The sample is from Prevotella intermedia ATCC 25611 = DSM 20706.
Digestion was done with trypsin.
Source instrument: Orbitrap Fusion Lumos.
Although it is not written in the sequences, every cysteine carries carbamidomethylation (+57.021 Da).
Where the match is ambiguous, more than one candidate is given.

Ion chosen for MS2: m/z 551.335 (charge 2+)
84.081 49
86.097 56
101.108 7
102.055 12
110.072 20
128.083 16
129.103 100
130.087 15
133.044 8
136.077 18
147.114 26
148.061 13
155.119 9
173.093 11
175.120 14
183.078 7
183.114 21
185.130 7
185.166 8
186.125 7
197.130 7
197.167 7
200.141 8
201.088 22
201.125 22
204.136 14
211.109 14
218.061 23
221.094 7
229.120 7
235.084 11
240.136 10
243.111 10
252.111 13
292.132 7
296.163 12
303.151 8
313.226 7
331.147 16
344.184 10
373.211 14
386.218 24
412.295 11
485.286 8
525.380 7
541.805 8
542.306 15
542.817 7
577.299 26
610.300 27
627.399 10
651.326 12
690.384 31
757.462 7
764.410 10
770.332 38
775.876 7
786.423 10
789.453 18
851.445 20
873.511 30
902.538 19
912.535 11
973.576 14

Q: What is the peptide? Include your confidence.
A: KALVLGTGGASK
Confidence in the match: firm
Close rivals: none

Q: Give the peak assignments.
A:
* 84.08 = K-NH3 immonium
* 86.10 = L/I immonium
* 101.11 = a1+
* 129.10 = y1-H2O+
* 130.09 = y1-NH3+
* 147.11 = y1+
* 183.11 = b2-NH3+
* 200.14 = b2+
* 313.23 = b3+
* 412.30 = b4+
* 525.38 = b5+
* 577.30 = y7+
* 690.38 = y8+
* 789.45 = y9+
* 902.54 = y10+
* 973.58 = y11+

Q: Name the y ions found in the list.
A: y1, y7, y8, y9, y10 and y11.

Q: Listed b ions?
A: b2, b3, b4 and b5.

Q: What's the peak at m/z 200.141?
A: m/z 200.141 is labelled b2+, which refers to the first 2 residues (KA), charge 1+.

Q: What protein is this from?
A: Shikimate dehydrogenase (aroE, A0A2D3NAE7), residues 122 to 133 (not unique: other genes encoding it, 2).